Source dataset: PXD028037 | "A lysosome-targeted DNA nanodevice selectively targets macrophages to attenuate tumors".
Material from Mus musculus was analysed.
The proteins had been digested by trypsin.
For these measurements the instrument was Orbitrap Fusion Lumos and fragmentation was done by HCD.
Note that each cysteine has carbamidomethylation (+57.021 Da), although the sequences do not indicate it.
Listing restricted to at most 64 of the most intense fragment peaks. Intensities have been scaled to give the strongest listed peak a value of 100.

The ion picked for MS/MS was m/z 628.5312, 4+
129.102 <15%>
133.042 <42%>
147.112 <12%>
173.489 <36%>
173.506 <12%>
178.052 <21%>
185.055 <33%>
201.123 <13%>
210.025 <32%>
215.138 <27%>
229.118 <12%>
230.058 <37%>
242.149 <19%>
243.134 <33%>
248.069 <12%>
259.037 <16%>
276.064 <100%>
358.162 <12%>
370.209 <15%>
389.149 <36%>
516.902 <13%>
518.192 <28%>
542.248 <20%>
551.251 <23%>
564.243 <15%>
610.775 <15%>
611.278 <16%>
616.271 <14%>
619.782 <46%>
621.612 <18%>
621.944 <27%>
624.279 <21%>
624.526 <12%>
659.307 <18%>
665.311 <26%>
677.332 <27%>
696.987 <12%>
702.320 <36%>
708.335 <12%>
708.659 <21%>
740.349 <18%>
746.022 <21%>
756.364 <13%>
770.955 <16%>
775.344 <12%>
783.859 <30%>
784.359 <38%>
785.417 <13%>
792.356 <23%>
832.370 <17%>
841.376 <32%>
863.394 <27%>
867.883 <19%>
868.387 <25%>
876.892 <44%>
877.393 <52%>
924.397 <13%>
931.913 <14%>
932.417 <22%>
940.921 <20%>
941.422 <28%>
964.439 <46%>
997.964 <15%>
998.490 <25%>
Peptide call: CDLEIQAN[Deamidated]GRDHHTADLCQEK, 90%
Precursor error: +1.7 ppm
Intensity explained: 68%
Species: Mus musculus
Neutral mass: 2510.096 Da
Order not fixed by the main ion series: G9-D11, C18-E20
What each peak is: 147.112: y1, 564.243: y4, 677.332: y5, 792.356: y6, 863.394: y7, 964.439: y8, 551.251: y9^2+, 619.782: y10^2+, 783.859: y13^2+, 841.376: y14^2+, 876.892: y15^2+, 940.921: y16^2+, 665.311: y17^3+, 708.335: y18^3+, 746.022: y19^3+, 784.359: y20^3+, 276.064: b2, 389.149: b3, 518.192: b4, 129.102: y1-18, 542.248: y9-18^2+, 610.775: y10-18^2+, 611.278: y10-17^2+, 832.370: y14-18^2+, 867.883: y15-18^2+, 868.387: y15-17^2+, 931.913: y16-18^2+, 932.417: y16-17^2+, 133.042: a1, 248.069: a2, 624.279: precursor-17^4+, 201.123: internal DL-28, 215.138: internal LE-28, 229.118: internal DL, 242.149: internal IQ, 243.134: internal LE, 358.162: internal DLE, 624.526: precursor-17^4+ 13C, 877.393: y15^2+ 13C, 941.422: y16^2+ 13C